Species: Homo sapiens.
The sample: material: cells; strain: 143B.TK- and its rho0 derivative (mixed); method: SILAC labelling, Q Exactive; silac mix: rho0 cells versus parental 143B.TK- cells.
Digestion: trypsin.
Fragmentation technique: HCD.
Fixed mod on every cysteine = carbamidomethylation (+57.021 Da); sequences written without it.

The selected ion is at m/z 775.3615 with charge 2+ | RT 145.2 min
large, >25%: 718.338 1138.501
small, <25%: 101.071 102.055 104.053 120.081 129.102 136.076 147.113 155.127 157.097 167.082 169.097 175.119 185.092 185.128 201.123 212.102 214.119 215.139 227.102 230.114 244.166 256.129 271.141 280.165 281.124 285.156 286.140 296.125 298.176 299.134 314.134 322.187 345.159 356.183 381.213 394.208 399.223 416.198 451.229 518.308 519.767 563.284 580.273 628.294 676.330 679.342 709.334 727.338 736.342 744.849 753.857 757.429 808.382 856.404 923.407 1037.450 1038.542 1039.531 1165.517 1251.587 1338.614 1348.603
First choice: [Carbamyl]-APSLTNDEVEEFR
How sure: 99%
Molecular formula: C65H100N18O26
Calculated mass: 1548.7056 Da
Share of listed intensity explained: 66%
From protein: Probable ATP-dependent RNA helicase DDX10 (DDX10, Q13206)
Neutral mass: 1548.708 Da
Fragment annotation:
- 175.119: y1
- 322.187: y2
- 451.229: y3
- 580.273: y4
- 679.342: y5
- 808.382: y6
- 923.407: y7
- 1037.450: y8
- 1138.501: y9
- 1251.587: y10
- 1338.614: y11
- 718.338: y12 2+
- 212.102: b2
- 299.134: b3
- 709.334: y12-H2O 2+
- 281.124: b3-H2O
- 394.208: b4-H2O
- 271.141: a3
- 157.097: internal-PS-CO
- 167.082: internal-PS-H2O
- 185.092: internal-PS
- 201.123: internal-SL
- 215.139: internal-LT
- 280.165: internal-PSL-H2O
- 298.176: internal-PSL
- 399.223: internal-PSLT
- 628.294: internal-PSLTND
- 102.055: Imm-E
- 120.081: Imm-F